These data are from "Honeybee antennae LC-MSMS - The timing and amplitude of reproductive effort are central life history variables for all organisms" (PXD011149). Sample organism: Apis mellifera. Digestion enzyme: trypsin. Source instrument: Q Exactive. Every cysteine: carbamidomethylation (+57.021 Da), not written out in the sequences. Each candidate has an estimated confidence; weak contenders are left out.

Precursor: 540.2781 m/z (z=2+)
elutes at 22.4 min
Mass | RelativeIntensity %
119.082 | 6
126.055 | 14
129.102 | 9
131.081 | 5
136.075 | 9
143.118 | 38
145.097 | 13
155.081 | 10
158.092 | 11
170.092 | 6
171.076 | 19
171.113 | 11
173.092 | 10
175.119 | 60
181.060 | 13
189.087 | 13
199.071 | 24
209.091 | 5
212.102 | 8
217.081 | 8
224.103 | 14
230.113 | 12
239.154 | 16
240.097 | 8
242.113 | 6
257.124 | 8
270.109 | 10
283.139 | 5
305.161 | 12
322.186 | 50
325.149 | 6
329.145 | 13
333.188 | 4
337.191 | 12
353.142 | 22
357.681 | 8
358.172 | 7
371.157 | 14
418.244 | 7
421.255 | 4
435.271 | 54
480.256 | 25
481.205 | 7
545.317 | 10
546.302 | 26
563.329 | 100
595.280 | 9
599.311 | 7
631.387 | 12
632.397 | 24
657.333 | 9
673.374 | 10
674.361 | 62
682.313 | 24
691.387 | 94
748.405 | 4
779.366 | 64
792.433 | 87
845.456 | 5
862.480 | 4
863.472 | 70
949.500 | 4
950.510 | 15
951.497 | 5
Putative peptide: ESATQQLFR
Probability correct: 99%
Theoretical neutral mass: 1078.5407 Da
Error: +0.9 ppm
Bonds covered: 8 of 8
Protein match: Lysophosphatidylcholine acyltransferase isoform X1 (LOC550970, A0A7M7LPB1)
Location: 378-386
Species: Apis mellifera
Precursor neutral mass: 1078.542 Da
Order not shown by the fragments: none
Interpreted peaks: 175.119 (y1); 322.186 (y2); 435.271 (y3); 563.329 (y4); 691.387 (y5); 792.433 (y6); 863.472 (y7); 950.510 (y8); 217.081 (b2); 158.092 (y1-NH3); 305.161 (y2-NH3); 418.244 (y3-NH3); 545.317 (y4-H2O); 546.302 (y4-NH3); 674.361 (y5-NH3); 845.456 (y7-H2O); 199.071 (b2-H2O); 270.109 (b3-H2O); 371.157 (b4-H2O); 189.087 (a2); 145.097 (internal AT-CO); 155.081 (internal AT-H2O); 173.092 (internal AT); 212.102 (internal TQ-H2O); 230.113 (internal TQ); 257.124 (internal QQ); 358.172 (internal TQQ)
Looks chimeric with: GIEPSDFSAR [z=2] - 171.113 (b2); 333.188 (y3); 480.256 (y4); 595.280 (y5); 682.313 (y6); 779.366 (y7)